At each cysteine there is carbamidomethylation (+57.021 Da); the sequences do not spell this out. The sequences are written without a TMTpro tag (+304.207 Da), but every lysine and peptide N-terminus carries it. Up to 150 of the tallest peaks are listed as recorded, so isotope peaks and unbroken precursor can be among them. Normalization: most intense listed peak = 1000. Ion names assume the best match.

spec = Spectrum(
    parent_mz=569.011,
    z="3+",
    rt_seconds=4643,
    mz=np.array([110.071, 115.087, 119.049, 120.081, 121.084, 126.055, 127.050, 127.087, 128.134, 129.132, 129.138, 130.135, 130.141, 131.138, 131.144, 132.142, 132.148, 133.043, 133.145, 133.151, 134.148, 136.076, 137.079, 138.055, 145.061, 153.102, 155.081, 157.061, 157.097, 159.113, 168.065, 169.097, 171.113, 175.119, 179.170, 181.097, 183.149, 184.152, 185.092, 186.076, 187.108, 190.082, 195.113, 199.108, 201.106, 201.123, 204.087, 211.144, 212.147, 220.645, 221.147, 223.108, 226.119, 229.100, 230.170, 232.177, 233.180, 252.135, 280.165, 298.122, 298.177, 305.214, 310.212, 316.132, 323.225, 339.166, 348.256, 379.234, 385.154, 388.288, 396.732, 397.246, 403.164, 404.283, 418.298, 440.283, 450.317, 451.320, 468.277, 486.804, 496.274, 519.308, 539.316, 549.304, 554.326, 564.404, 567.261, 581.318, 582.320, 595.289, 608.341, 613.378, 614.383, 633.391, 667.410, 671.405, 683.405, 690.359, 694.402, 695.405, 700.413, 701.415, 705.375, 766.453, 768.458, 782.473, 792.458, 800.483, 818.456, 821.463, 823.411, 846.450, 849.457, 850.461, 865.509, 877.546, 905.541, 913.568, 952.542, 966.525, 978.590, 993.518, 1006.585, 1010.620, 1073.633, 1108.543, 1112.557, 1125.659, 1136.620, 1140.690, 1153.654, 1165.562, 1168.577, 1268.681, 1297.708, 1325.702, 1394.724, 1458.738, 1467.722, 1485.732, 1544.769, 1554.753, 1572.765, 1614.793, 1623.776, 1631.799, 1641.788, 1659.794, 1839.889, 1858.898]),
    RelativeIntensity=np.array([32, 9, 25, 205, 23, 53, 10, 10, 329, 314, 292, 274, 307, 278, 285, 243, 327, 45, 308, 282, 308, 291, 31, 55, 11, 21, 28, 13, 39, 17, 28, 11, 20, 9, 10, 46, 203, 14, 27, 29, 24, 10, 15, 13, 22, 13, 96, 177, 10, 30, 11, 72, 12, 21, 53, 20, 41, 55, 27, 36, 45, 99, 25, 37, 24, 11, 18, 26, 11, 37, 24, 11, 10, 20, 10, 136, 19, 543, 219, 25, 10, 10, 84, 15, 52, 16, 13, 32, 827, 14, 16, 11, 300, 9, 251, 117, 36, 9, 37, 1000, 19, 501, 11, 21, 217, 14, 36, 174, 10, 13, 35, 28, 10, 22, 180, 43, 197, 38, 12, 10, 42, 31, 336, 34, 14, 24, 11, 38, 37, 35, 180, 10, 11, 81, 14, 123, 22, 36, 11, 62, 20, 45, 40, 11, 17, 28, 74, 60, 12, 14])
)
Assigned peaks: 128.134 [tag reporter] | 129.132 [tag reporter] | 129.138 [tag reporter] | 130.135 [tag reporter] | 130.141 [tag reporter] | 131.138 [tag reporter] | 131.144 [tag reporter] | 132.142 [tag reporter] | 132.148 [tag reporter] | 133.145 [tag reporter] | 133.151 [tag reporter] | 134.148 [tag reporter] | 136.076 [imm Y] | 137.079 [imm Y isotope] | 159.113 [int. VS-CO] | 169.097 [int. VS-H2O] | 183.149 [int. IP-CO] | 184.152 [int. IP-CO isotope] | 187.108 [int. VS] | 211.144 [int. IP] | 212.147 [int. IP isotope] | 305.214 [tag ion] | 310.212 [int. PLV] | 397.246 [int. PLVS] | 440.283 [a1] | 451.320 [y1] | 468.277 [b1] | 554.326 [a2] | 582.320 [b2] | 614.383 [y2] | 667.410 [a3] | 683.405 [y3-H2O] | 695.405 [b3] | 701.415 [y3] | 782.473 [y4-H2O] | 792.458 [b4] | 800.483 [y4] | 877.546 [a5] | 905.541 [b5] | 913.568 [y5] | 1010.620 [y6] | 1073.633 [b7-H2O]
Rank 1: YNIPLVSYK 99%
Calculated mass: 1704.0107 Da
Share of listed intensity explained: 69%
Bonds covered: 8 of 8
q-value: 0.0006
Protein's organism: Rattus norvegicus
Order not fixed by the main ion series: none

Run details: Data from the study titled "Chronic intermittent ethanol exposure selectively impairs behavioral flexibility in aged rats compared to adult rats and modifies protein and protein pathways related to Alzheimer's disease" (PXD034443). This sample is of Rattus norvegicus origin. Conditions of this sample: material: hippocampus; time: aged (70 weeks old at start); tmt mix: ethanol gavage and water gavage rats; fraction: 19. Proteins were cut into peptides with trypsin. Instrument of acquisition: Q Exactive HF.